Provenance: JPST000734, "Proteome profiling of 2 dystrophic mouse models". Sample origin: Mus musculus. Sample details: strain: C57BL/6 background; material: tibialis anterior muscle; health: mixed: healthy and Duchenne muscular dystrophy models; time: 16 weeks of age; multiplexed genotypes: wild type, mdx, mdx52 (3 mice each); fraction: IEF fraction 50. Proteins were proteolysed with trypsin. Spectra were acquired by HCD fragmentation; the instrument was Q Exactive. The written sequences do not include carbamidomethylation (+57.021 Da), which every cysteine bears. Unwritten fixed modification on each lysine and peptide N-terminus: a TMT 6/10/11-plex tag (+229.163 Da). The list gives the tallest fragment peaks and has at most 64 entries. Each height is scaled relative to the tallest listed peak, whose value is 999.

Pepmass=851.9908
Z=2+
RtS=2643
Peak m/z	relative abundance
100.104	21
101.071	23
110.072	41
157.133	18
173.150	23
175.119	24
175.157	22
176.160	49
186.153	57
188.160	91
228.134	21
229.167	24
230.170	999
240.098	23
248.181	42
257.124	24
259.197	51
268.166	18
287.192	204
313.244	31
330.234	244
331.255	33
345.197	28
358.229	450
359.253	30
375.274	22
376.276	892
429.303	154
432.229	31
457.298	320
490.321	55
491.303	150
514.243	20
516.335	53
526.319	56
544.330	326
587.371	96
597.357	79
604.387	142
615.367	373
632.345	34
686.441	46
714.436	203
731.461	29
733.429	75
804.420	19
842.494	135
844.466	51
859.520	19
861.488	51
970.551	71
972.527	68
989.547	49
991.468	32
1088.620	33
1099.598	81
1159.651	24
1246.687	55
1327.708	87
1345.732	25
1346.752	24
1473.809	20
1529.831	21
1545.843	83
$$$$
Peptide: GAVSAVQQELDK [0.99]
PTMs: only the fixed ones; Formula: C68[13C]8H129N17[15N]2O24; Calculated monoisotopic mass: 1701.9667 Da; Precursor mass error: +0.2 ppm; Share of listed intensity explained: 85%; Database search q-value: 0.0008; From protein: Methionine aminopeptidase 2 (Metap2, O08663); Protein positions: 47-58; Neutral mass: 1701.967 Da
Peak assignments:
m/z 101.071: Imm-Q
m/z 228.134: int VQ
m/z 230.170: cleaved tag
m/z 257.124: int QQ
m/z 259.197: a1
m/z 287.192: b1
m/z 330.234: a2
m/z 358.229: b2
m/z 359.253: y1-NH3
m/z 376.276: y1
m/z 429.303: a3
m/z 457.298: b3
m/z 491.303: y2
m/z 516.335: a4
m/z 526.319: b4-H2O
m/z 544.330: b4
m/z 587.371: a5
m/z 597.357: b5-H2O
m/z 604.387: y3
m/z 615.367: b5
m/z 686.441: a6
m/z 714.436: b6
m/z 733.429: y4
m/z 842.494: b7
m/z 844.466: y5-NH3
m/z 861.488: y5
m/z 970.551: b8
m/z 972.527: y6-NH3
m/z 989.547: y6
m/z 1088.620: y7
m/z 1099.598: b9
m/z 1159.651: y8
m/z 1246.687: y9
m/z 1327.708: b11